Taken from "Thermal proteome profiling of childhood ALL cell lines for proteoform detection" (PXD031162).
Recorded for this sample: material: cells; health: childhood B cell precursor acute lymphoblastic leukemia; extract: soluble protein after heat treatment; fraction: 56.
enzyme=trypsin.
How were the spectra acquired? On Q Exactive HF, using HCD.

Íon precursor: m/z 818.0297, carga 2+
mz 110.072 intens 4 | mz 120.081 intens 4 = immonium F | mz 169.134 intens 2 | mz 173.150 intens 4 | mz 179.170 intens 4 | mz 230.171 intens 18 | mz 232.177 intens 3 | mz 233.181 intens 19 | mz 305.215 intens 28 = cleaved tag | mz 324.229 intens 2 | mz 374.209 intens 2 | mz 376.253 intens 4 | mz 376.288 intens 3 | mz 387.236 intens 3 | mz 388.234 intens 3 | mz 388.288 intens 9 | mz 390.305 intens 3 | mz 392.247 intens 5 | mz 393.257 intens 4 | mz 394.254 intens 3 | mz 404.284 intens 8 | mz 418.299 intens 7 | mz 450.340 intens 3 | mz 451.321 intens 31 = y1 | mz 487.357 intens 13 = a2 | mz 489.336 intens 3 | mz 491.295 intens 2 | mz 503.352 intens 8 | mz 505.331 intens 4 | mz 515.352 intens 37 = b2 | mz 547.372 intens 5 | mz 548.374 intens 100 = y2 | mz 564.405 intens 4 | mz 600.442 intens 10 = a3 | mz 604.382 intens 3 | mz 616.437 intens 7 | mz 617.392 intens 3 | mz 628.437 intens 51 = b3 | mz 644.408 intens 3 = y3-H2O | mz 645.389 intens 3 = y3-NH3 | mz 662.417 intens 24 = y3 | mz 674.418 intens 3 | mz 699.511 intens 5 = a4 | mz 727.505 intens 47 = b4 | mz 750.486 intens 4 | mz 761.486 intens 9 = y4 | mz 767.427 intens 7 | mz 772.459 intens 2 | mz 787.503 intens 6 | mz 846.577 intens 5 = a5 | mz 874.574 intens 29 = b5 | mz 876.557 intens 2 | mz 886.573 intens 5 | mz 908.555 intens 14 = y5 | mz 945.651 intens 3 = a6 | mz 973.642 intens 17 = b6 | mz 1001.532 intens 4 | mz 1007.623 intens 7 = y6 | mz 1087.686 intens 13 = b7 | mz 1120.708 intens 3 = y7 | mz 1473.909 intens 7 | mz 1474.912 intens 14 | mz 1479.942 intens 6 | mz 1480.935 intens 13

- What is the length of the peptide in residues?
  The peptide has 9 residues.

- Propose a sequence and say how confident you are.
    [TMTpro]-PLLVFVNPK[TMTpro] (confident)

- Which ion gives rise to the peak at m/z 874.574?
  Assignment for m/z 874.574: b5, i.e. the first 5 residues (PLLVF), charge 1+.

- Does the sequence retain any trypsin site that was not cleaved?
  Zero.

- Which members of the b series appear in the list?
  b2, b3, b4, b5, b6 and b7.

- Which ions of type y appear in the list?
  y1, y2, y3, y4, y5, y6 and y7.